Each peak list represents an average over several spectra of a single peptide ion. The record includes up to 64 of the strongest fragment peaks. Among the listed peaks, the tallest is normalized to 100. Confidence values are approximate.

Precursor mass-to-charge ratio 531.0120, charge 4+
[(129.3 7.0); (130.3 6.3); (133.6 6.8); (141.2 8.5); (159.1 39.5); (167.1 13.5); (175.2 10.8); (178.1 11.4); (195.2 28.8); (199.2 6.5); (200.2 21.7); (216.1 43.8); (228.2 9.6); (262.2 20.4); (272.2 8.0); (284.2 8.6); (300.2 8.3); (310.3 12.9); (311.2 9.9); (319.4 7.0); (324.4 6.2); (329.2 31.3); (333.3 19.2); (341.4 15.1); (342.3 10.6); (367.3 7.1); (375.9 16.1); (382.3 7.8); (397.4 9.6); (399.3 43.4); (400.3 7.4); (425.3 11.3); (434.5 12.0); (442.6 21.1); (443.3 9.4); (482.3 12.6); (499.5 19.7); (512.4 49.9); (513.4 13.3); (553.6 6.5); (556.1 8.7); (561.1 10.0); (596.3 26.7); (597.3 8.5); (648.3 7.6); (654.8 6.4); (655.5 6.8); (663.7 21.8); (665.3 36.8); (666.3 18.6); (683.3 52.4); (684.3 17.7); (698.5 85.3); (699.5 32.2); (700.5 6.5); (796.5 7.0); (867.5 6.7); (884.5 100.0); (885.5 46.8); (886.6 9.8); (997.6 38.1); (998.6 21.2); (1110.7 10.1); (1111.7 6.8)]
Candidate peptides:
  GHDDGNSLTNLLWWLHSR | 0.99
Monoisotopic mass: 2120.0188 Da
Bond coverage: 15 of 17
Order taken from the database: G1-H2, T9-N10
Labelled peaks:
m/z 159.1: W immonium
m/z 175.2: y1
m/z 195.2: b2
m/z 200.2: y3++
m/z 262.2: y2
m/z 310.3: b3
m/z 382.3: y3-NH3
m/z 399.3: y3
m/z 400.3: y3 M+1
m/z 425.3: b4
m/z 482.3: b5
m/z 499.5: y7++
m/z 512.4: y4
m/z 513.4: y4 M+1
m/z 556.1: y8++
m/z 596.3: b6
m/z 597.3: b6 M+1
m/z 663.7: y10++
m/z 665.3: b7-H2O
m/z 683.3: b7
m/z 684.3: b7 M+1
m/z 698.5: y5
m/z 699.5: y5 M+1
m/z 867.5: y6-NH3
m/z 884.5: y6
m/z 885.5: y6 M+1
m/z 997.6: y7
m/z 998.6: y7 M+1
m/z 1110.7: y8
m/z 1111.7: y8 M+1

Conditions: Sample organism: Zea mays. Which fragmentation method? HCD. Fragment tolerance: 0.5 m/z.